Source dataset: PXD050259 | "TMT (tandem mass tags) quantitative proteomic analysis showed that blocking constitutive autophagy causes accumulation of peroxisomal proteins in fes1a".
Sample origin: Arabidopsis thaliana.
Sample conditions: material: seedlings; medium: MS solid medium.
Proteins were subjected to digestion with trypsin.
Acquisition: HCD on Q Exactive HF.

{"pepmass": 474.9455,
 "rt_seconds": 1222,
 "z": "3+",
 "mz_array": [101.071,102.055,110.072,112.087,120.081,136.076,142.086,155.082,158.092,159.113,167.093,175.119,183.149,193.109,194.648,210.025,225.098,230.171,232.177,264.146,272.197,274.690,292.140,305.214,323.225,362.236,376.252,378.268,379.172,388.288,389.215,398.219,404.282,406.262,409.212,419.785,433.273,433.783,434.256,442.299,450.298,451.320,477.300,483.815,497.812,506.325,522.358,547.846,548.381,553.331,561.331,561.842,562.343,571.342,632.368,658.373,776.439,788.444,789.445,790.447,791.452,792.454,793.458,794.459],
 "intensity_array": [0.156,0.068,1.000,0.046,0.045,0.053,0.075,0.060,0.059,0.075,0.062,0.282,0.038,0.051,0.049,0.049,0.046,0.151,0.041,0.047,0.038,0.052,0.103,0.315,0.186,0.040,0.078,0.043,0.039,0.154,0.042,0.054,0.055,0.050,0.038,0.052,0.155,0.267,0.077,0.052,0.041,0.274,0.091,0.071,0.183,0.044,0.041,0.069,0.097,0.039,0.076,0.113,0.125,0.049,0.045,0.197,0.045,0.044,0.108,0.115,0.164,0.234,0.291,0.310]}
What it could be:
1) (tmtpro)-QQAENPK(tmtpro) (90%)
PTMs: a TMTpro tag on the N-terminus and a TMTpro tag on K7
Backbone bonds with an ion: 5 of 6
Measured neutral mass: 1421.815 Da
Identified fragments: {"451.320": "y1", "274.690": "y2²⁺", "791.452": "y4", "433.273": "b1", "561.331": "b2", "632.368": "b3", "101.071": "Imm-Q", "102.055": "Imm-E", "305.214": "cleaved tag"}